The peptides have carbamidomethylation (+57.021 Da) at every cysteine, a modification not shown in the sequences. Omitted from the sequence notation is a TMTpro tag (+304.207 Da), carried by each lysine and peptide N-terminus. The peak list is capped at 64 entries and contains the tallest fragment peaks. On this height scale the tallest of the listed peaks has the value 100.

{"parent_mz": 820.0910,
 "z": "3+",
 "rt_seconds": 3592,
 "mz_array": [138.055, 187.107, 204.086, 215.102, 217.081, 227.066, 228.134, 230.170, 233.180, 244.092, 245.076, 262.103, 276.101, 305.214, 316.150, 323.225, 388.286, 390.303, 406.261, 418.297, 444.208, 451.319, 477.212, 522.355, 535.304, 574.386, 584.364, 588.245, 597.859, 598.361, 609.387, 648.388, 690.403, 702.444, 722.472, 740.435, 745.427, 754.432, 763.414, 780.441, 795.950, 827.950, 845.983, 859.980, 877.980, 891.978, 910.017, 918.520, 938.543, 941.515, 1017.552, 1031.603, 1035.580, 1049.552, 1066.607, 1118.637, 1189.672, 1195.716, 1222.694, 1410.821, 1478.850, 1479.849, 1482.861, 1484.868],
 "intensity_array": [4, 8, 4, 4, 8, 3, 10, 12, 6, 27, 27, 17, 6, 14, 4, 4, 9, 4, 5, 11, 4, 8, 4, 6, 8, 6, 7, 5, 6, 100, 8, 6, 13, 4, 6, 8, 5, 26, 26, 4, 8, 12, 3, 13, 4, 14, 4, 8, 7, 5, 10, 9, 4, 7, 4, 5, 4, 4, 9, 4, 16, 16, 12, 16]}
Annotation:
* 262.10 = y2
* 406.26 = b1
* 535.30 = b2
* 648.39 = b3
* 763.41 = b4
* 1195.72 = b5
* 598.36 = b5++
* 690.40 = b7++
* 754.43 = b8++
* 827.95 = b9++
* 891.98 = b10++
* 941.52 = b11++
* 1049.55 = b13++
* 244.09 = y2-H2O
* 245.08 = y2-NH3
* 745.43 = b8-H2O++
* 187.11 = internal DV-CO
* 215.10 = internal DV
* 217.08 = internal TD
* 228.13 = internal QV
* 276.10 = internal QM[Oxidation]
* 316.15 = internal VTD
* 444.21 = internal QVTD
* 588.25 = internal PSQM[Oxidation]Q
* 305.21 = whole tag
Call: TEIDKPSQM[Oxidation]QVTDVQD (0.99)
Precursor error: -1.7 ppm; Share of listed intensity explained: 57%; Bond coverage: 12 of 15; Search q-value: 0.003; From protein: Fibronectin (FN1, P02751); Species: Homo sapiens; Neutral mass: 2457.251 Da

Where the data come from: Source species: Homo sapiens. The peptides come from proteins digested with trypsin. Acquisition details: instrument Orbitrap Exploris 480, fragmentation HCD.